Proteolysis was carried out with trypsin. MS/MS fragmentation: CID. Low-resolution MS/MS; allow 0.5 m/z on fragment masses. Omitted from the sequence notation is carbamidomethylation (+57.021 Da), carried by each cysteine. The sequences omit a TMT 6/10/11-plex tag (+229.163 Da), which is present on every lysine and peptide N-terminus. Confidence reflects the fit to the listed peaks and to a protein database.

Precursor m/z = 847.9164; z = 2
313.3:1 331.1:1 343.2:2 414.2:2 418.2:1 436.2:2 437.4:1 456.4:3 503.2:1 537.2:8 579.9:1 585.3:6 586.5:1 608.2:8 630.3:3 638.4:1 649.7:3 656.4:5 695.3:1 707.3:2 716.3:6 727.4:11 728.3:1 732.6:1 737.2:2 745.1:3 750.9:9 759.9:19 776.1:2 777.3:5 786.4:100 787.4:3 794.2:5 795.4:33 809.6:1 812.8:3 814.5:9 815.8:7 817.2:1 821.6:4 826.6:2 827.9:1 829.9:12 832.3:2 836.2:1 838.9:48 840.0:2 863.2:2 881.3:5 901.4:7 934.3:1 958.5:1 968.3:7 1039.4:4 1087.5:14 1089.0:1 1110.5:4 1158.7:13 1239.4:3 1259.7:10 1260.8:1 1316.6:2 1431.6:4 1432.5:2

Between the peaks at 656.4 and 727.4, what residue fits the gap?
Observed 71.0, residue mass 71.0, matched to alanine (A).

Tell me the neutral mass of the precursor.
1693.818 Da, the result of (m/z minus 1.00728) times 2.

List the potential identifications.
1. LLEAASSGEATGDSAS (99%)

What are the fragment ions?
y6+	537.2
y7+	608.2
y9+	794.2
y10+	881.3
y11+	968.3
y12+	1039.4
y13+	1110.5
y14+	1239.4
b2+	456.4
b3+	585.3
b4+	656.4
b5+	727.4
b6+	814.5
b7+	901.4
b8+	958.5
b9+	1087.5
b10+	1158.7
b11+	1259.7
b12+	1316.6
b13+	1431.6
a6+	786.4
prec-H2O++	838.9
b3+ 13C	586.5
b5+ 13C	728.3
b11+ 13C	1260.8
b13+ 13C	1432.5